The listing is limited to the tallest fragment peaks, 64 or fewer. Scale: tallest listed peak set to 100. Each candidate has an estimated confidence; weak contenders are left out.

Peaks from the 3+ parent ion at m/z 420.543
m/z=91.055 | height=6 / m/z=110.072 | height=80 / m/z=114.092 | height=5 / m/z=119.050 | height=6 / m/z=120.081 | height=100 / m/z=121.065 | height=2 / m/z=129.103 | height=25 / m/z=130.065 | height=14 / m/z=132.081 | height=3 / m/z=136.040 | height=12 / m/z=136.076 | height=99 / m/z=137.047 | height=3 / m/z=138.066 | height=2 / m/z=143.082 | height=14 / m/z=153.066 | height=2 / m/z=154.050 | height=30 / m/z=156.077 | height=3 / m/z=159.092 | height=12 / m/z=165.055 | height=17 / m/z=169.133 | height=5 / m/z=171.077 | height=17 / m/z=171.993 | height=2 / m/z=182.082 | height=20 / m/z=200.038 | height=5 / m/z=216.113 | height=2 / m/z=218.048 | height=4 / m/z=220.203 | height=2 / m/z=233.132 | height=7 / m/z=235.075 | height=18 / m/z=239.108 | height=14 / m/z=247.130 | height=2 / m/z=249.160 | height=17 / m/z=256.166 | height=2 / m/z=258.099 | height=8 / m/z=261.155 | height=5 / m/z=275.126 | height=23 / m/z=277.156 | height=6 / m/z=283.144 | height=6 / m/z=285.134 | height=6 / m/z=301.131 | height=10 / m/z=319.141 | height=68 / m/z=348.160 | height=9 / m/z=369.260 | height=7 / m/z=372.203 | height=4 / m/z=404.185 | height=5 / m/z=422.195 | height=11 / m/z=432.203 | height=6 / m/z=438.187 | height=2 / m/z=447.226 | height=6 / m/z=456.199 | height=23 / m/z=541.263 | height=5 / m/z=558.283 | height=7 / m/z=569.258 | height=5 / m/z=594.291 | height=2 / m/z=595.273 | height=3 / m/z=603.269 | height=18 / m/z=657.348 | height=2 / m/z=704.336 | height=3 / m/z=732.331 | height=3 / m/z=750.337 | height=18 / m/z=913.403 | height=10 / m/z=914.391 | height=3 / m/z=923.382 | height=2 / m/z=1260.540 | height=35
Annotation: 182.082 -> y_1, 319.141 -> y_2, 456.199 -> y_3, 603.269 -> y_4, 372.203 -> b_3, 558.283 -> b_4, 657.348 -> b_5, 301.131 -> y_2-H2O, 438.187 -> y_3-H2O, 541.263 -> b_4-NH3, 247.130 -> int(HH-CO), 275.126 -> int(HH), 285.134 -> int(FH), 422.195 -> int(FHH), 110.072 -> imm(H), 120.081 -> imm(F), 136.076 -> imm(Y), 159.092 -> imm(W)
Putative IDs:
1) KGWWVFHHY: firm, 99%
Formula: C65H78N16O11
Theoretical neutral mass: 1258.6036 Da
Share of listed intensity explained: 57%
Bonds covered: 6 of 8
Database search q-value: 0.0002
Source protein: Transmembrane protein 120A (TMEM120A, Q9BXJ8)
Taxon: Homo sapiens

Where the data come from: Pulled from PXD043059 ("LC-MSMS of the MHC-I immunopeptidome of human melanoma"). The sample under study is from Homo sapiens. Sample details: extract: MHC class I immunoprecipitated peptides. Measurement was carried out with no protease digestion. Acquired on orbitrap.